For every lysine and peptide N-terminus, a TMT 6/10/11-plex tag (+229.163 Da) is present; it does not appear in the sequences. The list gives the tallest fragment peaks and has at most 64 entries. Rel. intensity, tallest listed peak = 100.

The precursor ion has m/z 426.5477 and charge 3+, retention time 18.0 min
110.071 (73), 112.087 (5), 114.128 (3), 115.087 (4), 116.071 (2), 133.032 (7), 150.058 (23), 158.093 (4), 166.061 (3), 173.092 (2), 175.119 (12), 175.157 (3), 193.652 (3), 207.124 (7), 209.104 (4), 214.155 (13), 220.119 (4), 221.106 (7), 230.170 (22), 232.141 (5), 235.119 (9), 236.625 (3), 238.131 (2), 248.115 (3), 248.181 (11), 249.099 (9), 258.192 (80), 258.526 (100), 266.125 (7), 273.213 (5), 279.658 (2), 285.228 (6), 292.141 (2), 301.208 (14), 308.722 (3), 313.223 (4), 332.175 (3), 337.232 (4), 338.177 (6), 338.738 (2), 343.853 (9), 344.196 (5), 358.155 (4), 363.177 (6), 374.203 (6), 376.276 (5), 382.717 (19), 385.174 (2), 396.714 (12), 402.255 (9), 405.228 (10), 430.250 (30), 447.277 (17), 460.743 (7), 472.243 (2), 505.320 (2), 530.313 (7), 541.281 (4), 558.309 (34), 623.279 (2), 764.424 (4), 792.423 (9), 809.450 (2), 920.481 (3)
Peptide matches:
  AEQPHQHAM - high, 99%
Modified residues: only the fixed ones
Chemical formula: C51[13C]4H85N16[15N]O16S
Calculated monoisotopic mass: 1276.6185 Da
Error: +2.1 ppm
Bonds covered: 6 of 8
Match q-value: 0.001
Organism: Homo sapiens
Observed mass: 1276.621 Da
Order not fixed by the main ion series: P4-H5, H7-A8
Peak annotations: 110.071 = H immonium; 150.058 = y1; 230.170 = cleaved tag; 273.213 = a1; 301.208 = b1; 358.155 = y3; 363.177 = int. QPH; 396.714 = b5^2+; 402.255 = a2; 430.250 = b2; 460.743 = b6^2+; 530.313 = a3; 541.281 = b3-NH3; 558.309 = b3; 764.424 = a5; 792.423 = b5; 920.481 = b6

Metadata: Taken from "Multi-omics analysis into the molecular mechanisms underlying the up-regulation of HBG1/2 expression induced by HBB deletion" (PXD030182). Sample origin: Homo sapiens. Conditions of this sample: strain: HUDEP2; material: cells; mixed conditions: wild type and HBB knockout. Digestion of the proteins employed trypsin. The fragmentation method was HCD, and the measurements were made on LTQ Orbitrap.